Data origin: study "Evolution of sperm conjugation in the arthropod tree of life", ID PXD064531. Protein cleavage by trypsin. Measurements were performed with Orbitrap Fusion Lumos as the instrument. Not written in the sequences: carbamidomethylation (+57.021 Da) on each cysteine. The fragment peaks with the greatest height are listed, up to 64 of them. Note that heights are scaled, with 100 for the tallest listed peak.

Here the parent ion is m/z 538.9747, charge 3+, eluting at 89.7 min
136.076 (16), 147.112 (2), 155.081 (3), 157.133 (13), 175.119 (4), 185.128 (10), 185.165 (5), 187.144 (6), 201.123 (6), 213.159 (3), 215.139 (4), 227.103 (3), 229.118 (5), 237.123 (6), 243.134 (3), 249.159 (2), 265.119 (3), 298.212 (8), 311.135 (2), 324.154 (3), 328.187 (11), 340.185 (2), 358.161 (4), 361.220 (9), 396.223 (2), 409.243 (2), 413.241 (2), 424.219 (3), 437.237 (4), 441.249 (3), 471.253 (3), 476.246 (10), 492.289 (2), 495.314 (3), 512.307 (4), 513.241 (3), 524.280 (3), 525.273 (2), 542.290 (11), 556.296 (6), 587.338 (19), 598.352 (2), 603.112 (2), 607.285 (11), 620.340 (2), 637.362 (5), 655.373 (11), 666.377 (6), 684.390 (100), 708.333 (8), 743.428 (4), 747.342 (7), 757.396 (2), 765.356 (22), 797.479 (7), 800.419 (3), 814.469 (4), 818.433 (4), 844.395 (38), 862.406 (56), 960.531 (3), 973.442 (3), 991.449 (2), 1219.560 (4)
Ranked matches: {"TLQQALYLPPELTK": 0.99}
Calculated monoisotopic mass: 1613.9029 Da; Bonds covered: 8 of 13; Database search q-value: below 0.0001; Stretches of unproven order: T1-L2, P10-T13
Ion assignments: immonium Y 136.076, y_1 147.112, a_2 187.144, b_2 215.139, internal PPE 324.154, internal PEL 340.185, internal LPPE 437.237, b_4 471.253, b_5-H2O 524.280, b_5-NH3 525.273, b_5 542.290, y_5 587.338, b_6-H2O 637.362, b_6 655.373, y_6-H2O 666.377, y_6 684.390, y_7 797.479, b_7-H2O 800.419, b_7 818.433, y_8 960.531
Probably mixed in: AILVDLEPGTMDSVR [z=3] - y_1 175.119, b_2 185.128, b_3 298.212, y_3 361.220, y_4 476.246, b_5 512.307, y_5 607.285, y_6 708.333, y_7 765.356, y_8 862.406, y_9 991.449, y_11 1219.560